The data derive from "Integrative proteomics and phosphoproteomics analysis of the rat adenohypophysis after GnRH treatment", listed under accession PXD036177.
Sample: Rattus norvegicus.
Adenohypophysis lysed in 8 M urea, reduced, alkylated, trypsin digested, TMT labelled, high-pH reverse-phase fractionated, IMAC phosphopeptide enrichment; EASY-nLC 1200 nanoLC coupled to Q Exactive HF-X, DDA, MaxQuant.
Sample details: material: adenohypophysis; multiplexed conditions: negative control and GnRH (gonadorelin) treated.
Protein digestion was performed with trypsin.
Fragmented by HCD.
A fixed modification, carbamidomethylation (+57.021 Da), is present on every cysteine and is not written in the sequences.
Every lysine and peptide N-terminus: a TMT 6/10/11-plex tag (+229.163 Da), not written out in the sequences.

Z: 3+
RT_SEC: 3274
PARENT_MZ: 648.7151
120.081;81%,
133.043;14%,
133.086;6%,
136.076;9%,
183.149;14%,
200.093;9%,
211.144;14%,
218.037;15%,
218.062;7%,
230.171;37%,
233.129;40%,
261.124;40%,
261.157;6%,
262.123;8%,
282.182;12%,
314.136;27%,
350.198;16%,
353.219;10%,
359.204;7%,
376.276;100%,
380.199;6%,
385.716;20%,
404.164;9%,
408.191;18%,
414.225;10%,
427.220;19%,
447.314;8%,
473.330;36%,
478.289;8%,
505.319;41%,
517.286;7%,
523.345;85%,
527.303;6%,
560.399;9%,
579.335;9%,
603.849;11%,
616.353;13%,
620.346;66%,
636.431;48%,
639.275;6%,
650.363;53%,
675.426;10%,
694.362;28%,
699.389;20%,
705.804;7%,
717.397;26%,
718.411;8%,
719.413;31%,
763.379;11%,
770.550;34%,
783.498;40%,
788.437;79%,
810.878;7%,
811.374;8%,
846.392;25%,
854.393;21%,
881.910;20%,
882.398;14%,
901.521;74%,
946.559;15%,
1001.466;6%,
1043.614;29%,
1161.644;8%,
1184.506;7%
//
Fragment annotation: F immonium 120.081, Y immonium 136.076, int. LP-CO 183.149, int. LP 211.144, intact tag 230.171, int. PY-CO 233.129, int. PY 261.124, int. ALP 282.182, y1 376.276, int. PYF 408.191, b3 517.286, y2 523.345, b4 616.353, y3 636.431, b5-H2O 699.389, b5 717.397, y4 783.498, b6 788.437, b7 901.521, y5 946.559, y6 1043.614, b9 1161.644
Likeliest peptide: TEGVTALPYFLFK
Reliability: 0.99
Modified residues: only the fixed ones
Calculated monoisotopic mass: 1943.1174 Da
Error: +3.1 ppm
Intensity explained: 54%
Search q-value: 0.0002
Protein match: Ubiquitin-like modifier-activating enzyme ATG7 (Atg7, Q641Y5)
Protein positions: 186-198
Measured neutral mass: 1943.123 Da
Order not fixed by the main ion series: T1-G3